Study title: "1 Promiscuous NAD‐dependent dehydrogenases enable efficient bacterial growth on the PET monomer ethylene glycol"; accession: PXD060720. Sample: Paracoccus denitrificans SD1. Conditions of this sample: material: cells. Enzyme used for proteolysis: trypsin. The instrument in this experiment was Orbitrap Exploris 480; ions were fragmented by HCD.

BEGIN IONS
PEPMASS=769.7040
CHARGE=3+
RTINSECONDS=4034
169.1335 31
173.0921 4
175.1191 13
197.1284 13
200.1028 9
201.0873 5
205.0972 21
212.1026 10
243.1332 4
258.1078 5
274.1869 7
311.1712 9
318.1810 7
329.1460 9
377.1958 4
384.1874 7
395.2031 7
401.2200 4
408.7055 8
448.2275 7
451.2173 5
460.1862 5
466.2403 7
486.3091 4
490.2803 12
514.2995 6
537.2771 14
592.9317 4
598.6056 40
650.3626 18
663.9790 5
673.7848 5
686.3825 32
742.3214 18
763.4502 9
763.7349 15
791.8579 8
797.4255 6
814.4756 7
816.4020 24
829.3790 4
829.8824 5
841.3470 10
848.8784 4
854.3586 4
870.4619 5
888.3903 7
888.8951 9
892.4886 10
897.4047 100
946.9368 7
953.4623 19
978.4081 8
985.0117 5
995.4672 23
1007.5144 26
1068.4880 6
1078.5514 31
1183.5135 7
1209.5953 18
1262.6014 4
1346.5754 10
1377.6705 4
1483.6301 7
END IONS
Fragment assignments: 175.12 -> y_1 +R, 377.20 -> y_3 +AM, 490.28 -> y_4 +I, 816.40 -> y_7 +PND, 408.71 -> y_7^2, 953.46 -> y_8 +H, 1068.49 -> y_9 +D, 1183.51 -> y_10 +D, 1346.58 -> y_11 +Y, 1483.63 -> y_12 +H, 742.32 -> y_12^2, 791.86 -> y_13^2 +V, 848.88 -> y_14^2 +N, 897.40 -> y_15^2 +P, 946.94 -> y_16^2 +V, 995.47 -> y_17^2 +P, 663.98 -> y_17^3, 205.10 -> b_2 +FG, 318.18 -> b_3 +L, 514.30 -> b_5 +PV, 888.39 -> y_15-H2O^2, 888.90 -> y_15-NH3^2, 486.31 -> a_5, 169.13 -> int. PV-CO, 197.13 -> int. PV, 212.10 -> int. PN, 311.17 -> int. VPN, 448.23 -> int. PNVH
Possible identities: {"FGLPVPNVHYDDHPNDIAMR": 0.99}
Elemental formula: C103H151N29O30S; Monoisotopic mass: 2306.0902 Da; Precursor mass error: -0.0 ppm; Share of listed intensity explained: 52%; Cleavages seen: 15 of 19; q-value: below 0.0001; Protein's organism: Paracoccus denitrificans; Observed mass: 2306.090 Da; Order not shown by the fragments: F1-G2, P14-D16, A18-M19
Apparently also in the isolation window: AGAEMADEILAAGYR [z=2] - 200.10 -> b_3, 329.15 -> b_4, 395.20 -> y_3, 460.19 -> b_5, 466.24 -> y_4, 537.28 -> y_5, 650.36 -> y_6, 763.45 -> y_7, 892.49 -> y_8, 1007.51 -> y_9, 1078.55 -> y_10, 1209.60 -> y_11